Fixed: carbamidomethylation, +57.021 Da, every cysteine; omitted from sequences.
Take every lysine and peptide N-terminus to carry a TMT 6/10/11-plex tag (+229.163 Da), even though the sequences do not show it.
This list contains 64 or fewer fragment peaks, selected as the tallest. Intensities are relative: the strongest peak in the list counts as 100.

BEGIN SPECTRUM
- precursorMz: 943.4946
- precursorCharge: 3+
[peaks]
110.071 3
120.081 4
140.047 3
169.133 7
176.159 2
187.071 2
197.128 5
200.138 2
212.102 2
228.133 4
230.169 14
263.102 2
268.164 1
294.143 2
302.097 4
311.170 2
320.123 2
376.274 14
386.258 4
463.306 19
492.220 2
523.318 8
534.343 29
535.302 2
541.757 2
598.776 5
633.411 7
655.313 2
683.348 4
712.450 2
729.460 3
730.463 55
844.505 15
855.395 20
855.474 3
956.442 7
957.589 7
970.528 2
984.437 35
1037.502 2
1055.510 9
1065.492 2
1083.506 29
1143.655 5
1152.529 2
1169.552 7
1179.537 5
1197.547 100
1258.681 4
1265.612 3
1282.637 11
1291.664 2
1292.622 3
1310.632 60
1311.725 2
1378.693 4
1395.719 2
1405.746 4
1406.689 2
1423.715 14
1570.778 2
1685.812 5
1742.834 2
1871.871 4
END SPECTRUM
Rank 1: GVHCGDEVNLLFDGELNPVASK
Probability: 99%
Modifications: only the fixed ones | Bonds covered: 19 of 21 | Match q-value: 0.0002 | Organism: Nematostella vectensis | Neutral mass: 2827.462 Da | Order taken from the database: G1-V2, G5-D6
Fragment matches: 376.274: y1, 463.306: y2, 534.343: y3, 633.411: y4, 730.463: y5, 844.505: y6, 957.589: y7, 1143.655: y9, 1258.681: y10, 1405.746: y11, 386.258: b2, 523.318: b3, 683.348: b4, 855.395: b6, 984.437: b7, 1083.506: b8, 1197.547: b9, 1310.632: b10, 1423.715: b11, 1570.778: b12, 1685.812: b13, 1742.834: b14, 1871.871: b15, 712.450: y5-H2O, 535.302: y8-NH3²⁺, 1065.492: b8-H2O, 1179.537: b9-H2O, 1292.622: b10-H2O, 1406.689: b11-NH3, 956.442: a7, 1055.510: a8, 1169.552: a9, 1282.637: a10, 1395.719: a11, 169.133: internal PV-CO, 187.071: internal GE, 197.128: internal PV, 200.138: internal NL-CO, 212.102: internal NP, 228.133: internal NL, 263.102: internal FD, 268.164: internal PVA, 302.097: internal GDE, 311.170: internal NPV, 320.123: internal FDG, 110.071: Imm-H, 120.081: Imm-F, 230.169: cleaved tag

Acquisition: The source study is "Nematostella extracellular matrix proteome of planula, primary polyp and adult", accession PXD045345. The sample comes from Nematostella vectensis. Conditions of this sample: material: decellularized mesoglea (extracellular matrix). Cleavage enzyme: trypsin. Mass spectrometer: Q Exactive.